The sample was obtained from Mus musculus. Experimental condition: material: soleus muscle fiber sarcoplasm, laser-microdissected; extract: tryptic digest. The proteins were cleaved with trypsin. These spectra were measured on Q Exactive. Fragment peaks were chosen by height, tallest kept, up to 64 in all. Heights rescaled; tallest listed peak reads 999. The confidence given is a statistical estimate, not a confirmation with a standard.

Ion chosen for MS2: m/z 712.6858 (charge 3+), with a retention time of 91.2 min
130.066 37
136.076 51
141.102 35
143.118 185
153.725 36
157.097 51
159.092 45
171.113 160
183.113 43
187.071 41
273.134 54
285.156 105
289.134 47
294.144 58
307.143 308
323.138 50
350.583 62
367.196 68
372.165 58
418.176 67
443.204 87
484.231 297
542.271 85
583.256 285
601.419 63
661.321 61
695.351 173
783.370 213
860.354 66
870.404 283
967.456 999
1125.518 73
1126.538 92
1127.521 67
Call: AVNWAGIGELSAPSSLFEC[Carbamidomethyl]K
Chance of being right: 90%
Competing matches: none
Chemical formula: C95H146N24O30S
Calculated mass: 2135.0357 Da
Precursor mass error: -0.1 ppm
Share of listed intensity explained: 79%
Source protein: Myomesin-3 (Myom3, A2ABU4)
Position in protein: 778-797
Precursor neutral mass: 2135.036 Da
Stretches of unproven order: A1-V2, W4-A5, G6-L10, S11-A12, S15-L16, F17-E18, C19-K20
Interpreted peaks:
m/z 307.143: y2+
m/z 583.256: y4+
m/z 783.370: y6+
m/z 870.404: y7+
m/z 967.456: y8+
m/z 484.231: y8++
m/z 1125.518: y10+
m/z 171.113: b2+
m/z 285.156: b3+
m/z 542.271: b5+
m/z 289.134: y2-H2O+
m/z 418.176: y3-H2O+
m/z 695.351: b7-NH3+
m/z 143.118: a2+
m/z 187.071: GE internal
m/z 372.165: NWA internal
m/z 661.321: PSSLFE internal
m/z 159.092: immonium W